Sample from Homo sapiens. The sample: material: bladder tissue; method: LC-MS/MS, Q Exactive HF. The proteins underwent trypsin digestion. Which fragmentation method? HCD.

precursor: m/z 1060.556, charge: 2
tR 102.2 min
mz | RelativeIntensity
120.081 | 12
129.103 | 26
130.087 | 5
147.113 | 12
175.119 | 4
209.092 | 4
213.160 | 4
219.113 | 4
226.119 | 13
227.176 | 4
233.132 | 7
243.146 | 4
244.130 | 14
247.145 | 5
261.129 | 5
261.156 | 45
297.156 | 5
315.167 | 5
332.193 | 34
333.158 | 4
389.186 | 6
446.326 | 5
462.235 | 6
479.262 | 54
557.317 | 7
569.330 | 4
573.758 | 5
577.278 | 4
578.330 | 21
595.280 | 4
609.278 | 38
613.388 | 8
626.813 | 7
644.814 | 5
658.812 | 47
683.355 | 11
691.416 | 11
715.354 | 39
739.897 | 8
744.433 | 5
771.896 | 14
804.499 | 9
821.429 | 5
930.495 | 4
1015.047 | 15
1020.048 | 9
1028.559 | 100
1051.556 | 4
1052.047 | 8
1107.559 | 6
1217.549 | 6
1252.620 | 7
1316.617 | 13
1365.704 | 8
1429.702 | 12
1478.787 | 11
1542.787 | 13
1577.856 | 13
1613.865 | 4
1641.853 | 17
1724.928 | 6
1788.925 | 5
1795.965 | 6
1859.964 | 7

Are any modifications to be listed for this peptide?
Yes. Reportable: oxidation on M1.

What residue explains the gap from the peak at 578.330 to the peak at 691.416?
Between the peaks lies a gap of 113.086, matching leucine or isoleucine (L/I), for which the residue mass is 113.084.

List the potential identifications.
M(ox)LQEDELRDAVLLVFANK, 99%

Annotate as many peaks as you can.
147.113  y1
261.156  y2
332.193  y3
479.262  y4
578.330  y5
691.416  y6
804.499  y7
744.433  y13 2+
261.129  b2
389.186  b3
573.758  b9 2+
1217.549  b10
609.278  b10 2+
1316.617  b11
658.812  b11 2+
1429.702  b12
715.354  b12 2+
1542.787  b13
771.896  b13 2+
1641.853  b14
821.429  b14 2+
1788.925  b15
1859.964  b16
129.103  y1-H2O
130.087  y1-NH3
243.146  y2-H2O
244.130  y2-NH3
315.167  y3-NH3
462.235  y4-NH3
1252.620  b11-CH4SO
1365.704  b12-CH4SO
1478.787  b13-CH4SO
1577.856  b14-CH4SO
1724.928  b15-CH4SO
1795.965  b16-CH4SO
233.132  a2
1613.865  a14
1028.559  parent-CH4SO 2+
1051.556  parent-H2O 2+
1052.047  parent-NH3 2+
213.160  internal VL
219.113  internal FA
227.176  internal LL
247.145  internal VF
333.158  internal FAN
120.081  imm(F)

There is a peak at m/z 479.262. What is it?
The m/z 479.262 peak is y4, meaning the last 4 residues (FANK), charge 1+.

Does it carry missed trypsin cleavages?
It contains 1, located after R8.

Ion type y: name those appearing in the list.
y1, y2, y3, y4, y5, y6, y7 and y13.

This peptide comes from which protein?
ADP-ribosylation factor 5 (ARF5, P84085), residues 110 to 127.